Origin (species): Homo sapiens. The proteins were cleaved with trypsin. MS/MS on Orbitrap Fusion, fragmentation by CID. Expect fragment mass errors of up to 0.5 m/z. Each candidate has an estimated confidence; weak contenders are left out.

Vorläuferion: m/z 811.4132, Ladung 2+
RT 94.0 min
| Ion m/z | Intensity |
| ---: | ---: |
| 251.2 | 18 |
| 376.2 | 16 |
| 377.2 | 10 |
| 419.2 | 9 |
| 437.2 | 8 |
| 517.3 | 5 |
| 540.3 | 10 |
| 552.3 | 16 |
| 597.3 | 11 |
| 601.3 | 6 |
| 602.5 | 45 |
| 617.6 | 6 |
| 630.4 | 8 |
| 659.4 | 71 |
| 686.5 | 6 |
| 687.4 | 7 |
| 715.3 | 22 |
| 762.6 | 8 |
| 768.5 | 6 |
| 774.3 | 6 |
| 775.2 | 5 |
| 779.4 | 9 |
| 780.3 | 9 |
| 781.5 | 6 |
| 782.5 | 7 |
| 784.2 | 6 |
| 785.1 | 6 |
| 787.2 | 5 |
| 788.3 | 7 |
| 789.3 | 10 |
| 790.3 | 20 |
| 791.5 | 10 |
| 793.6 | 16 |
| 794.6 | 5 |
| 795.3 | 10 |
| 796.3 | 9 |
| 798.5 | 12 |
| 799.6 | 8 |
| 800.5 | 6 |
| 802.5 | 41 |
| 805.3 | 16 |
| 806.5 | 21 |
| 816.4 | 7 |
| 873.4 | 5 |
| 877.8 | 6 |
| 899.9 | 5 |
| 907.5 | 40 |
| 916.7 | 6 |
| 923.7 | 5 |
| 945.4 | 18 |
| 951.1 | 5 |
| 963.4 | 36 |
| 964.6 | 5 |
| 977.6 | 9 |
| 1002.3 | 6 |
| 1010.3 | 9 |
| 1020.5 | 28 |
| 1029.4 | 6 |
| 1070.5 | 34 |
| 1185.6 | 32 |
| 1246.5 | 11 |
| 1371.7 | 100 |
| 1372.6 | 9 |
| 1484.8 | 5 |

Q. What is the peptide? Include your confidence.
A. HLWDYTFGPEK(tmt) (99%)

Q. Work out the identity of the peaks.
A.
| m/z | ion |
|---|---|
| 376.2 | y1 +K(tmt) |
| 602.5 | y3 +PE |
| 659.4 | y4 +G |
| 806.5 | y5 +F |
| 907.5 | y6 +T |
| 1070.5 | y7 +Y |
| 1185.6 | y8 +D |
| 1371.7 | y9 +W |
| 686.5 | y9 2+ |
| 1484.8 | y10 +L |
| 251.2 | b2 +HL |
| 437.2 | b3 +W |
| 552.3 | b4 +D |
| 715.3 | b5 +Y |
| 816.4 | b6 +T |
| 963.4 | b7 +F |
| 1020.5 | b8 +G |
| 1246.5 | b10 +PE |
| 419.2 | b3-H2O |
| 798.5 | b6-H2O |
| 945.4 | b7-H2O |
| 1002.3 | b8-H2O |
| 687.4 | a5 |
| 802.5 | p-H2O 2+ |
| 964.6 | b7 isotope |
| 1372.6 | y9 isotope |

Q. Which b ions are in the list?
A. b2, b3, b4, b5, b6, b7, b8 and b10.

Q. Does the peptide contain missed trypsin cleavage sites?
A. No missed sites.